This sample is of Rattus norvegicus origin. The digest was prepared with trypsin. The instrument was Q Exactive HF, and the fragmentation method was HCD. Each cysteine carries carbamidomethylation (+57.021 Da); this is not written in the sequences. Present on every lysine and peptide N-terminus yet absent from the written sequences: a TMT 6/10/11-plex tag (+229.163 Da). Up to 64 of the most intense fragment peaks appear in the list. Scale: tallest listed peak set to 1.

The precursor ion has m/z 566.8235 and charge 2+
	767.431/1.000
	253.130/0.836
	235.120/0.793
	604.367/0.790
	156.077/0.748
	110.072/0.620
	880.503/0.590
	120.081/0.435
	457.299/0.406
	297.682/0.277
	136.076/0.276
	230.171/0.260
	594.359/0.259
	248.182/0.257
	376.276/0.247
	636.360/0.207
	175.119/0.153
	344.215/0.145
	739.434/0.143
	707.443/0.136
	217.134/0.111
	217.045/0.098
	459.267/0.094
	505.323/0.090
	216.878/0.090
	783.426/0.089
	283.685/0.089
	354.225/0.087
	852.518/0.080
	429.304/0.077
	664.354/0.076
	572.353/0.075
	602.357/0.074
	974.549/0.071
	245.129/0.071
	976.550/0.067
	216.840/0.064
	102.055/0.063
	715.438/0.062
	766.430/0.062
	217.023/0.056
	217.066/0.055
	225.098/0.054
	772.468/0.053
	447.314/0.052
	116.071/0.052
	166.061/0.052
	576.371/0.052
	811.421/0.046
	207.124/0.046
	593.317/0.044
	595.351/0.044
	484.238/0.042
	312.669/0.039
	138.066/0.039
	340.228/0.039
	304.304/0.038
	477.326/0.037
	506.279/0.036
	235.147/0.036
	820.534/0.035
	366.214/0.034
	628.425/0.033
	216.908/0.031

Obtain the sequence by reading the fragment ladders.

Precursor at m/z 566.8235 and 2+, hence neutral mass 1131.632 Da.

Stepping through the y ions from the C-terminus, beginning from water plus a proton (19.018):
y1 156.077: +137.059 = H
y2 253.130: +97.053 = P
y3 366.214: +113.084 = L/I
Last y -> MH+ (whole peptide): 766.43 = an unresolved gap

b ions read from the N-terminal end; the starting point is a proton (1.007):
b1 344.215: +343.208 = N with the terminal +229.16
b2 457.299: +113.084 = L/I
b3 604.367: +147.068 = F
b4 767.431: +163.064 = Y
From the last b ion up to MH+ less water: 347.20 = an unresolved gap

Result: NLFYLPH, 1131.628 Da (calculated). The ladders do not distinguish L from I.

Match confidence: 0.98
Explained peaks:
  156.077 y1
  253.130 y2
  366.214 y3
  344.215 b1
  457.299 b2
  604.367 b3
  767.431 b4
  138.066 y1-H2O
  235.120 y2-H2O
  429.304 a2
  576.371 a3
  739.434 a4
  110.072 imm H
  120.081 imm F
  136.076 imm Y
  230.171 intact tag